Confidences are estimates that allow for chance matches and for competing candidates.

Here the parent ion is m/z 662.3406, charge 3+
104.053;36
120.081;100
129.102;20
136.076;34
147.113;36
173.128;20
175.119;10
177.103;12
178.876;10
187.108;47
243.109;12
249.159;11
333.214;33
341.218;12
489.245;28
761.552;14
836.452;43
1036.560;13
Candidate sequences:
  FGGQVLDTMSIENFISVK (confidence 90%)
Modifications: none; Calculated monoisotopic mass: 1983.9976 Da; Precursor error: +1.2 ppm; Intensity explained: 80%; Bonds covered: 5 of 17; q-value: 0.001; Protein's organism: Bacillus subtilis
Annotated peaks: 104.053 = imm M | 120.081 = imm F | 129.102 = y1-H2O | 147.113 = y1 | 177.103 = a2 | 187.108 = SV internal | 243.109 = GGQ internal | 333.214 = y3 | 341.218 = QVL internal | 489.245 = b5 | 836.452 = y7 | 1036.560 = y9

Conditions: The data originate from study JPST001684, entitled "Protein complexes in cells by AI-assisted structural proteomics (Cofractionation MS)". In terms of species, the sample is from Bacillus subtilis subsp. subtilis str. 168. Recorded for this sample: strain: 168. The digest was prepared with trypsin. The mass spectrometer was Q Exactive.